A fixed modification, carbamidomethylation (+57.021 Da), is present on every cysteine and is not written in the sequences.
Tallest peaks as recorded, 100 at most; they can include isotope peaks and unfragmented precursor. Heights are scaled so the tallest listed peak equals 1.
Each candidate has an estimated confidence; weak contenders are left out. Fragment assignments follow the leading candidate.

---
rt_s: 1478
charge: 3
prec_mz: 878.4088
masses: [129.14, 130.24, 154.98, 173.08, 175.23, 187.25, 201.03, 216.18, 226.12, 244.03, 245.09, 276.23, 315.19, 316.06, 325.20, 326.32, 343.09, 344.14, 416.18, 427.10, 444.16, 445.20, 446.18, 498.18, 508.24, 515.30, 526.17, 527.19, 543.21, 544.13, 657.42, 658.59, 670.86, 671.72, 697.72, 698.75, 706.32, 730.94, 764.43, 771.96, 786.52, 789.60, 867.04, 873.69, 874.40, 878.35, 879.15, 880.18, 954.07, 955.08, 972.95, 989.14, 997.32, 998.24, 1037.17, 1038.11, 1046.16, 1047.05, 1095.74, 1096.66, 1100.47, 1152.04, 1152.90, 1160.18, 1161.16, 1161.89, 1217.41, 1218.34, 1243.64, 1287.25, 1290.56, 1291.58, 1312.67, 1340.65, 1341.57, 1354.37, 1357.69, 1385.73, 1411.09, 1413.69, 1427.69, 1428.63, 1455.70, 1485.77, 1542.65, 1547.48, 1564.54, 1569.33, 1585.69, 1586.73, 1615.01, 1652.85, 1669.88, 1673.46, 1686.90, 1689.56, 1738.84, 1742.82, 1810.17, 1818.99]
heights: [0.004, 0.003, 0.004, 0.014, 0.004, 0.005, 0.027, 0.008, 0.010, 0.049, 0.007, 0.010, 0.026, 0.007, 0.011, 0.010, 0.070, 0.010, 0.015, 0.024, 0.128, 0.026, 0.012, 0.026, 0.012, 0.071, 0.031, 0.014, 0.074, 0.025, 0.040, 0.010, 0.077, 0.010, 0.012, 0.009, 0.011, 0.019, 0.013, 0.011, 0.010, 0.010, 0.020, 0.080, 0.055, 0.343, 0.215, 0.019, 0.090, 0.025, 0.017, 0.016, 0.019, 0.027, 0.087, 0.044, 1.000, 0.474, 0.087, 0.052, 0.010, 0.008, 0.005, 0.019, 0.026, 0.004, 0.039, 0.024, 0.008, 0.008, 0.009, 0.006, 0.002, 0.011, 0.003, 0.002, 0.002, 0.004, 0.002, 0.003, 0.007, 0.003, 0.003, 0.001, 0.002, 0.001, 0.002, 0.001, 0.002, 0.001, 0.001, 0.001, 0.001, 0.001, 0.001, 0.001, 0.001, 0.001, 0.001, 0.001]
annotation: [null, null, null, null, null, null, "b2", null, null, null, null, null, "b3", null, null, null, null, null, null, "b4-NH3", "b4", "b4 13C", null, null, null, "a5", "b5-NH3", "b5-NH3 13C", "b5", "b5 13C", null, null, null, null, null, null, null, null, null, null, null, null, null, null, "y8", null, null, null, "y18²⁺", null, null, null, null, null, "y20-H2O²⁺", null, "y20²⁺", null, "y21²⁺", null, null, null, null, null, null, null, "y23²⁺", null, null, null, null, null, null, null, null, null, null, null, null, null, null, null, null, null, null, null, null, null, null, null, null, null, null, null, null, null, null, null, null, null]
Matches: {"AENEVPSPASSHHSSNQPASLTEEK": "90%"}
Mods: none | Formula: C108H169N33O44 | Cleavages seen: 6 of 24 | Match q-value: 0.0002 | Protein match: Membrane-associated guanylate kinase, WW and PDZ domain-containing protein 1 (Magi1, Q6RHR9) | Neutral mass: 2632.205 Da

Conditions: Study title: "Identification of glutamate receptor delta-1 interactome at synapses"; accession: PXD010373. The sample was sourced from Mus musculus. Sample conditions: strain: Swiss; material: brain synaptic membrane fraction; time: postnatal day 15; extract: immunoprecipitation, on-bead tryptic digest. The digestion used trypsin. For these measurements the instrument was Orbitrap Fusion Lumos and fragmentation was done by HCD. Fragments were measured at unit resolution, so match them within 0.5 m/z.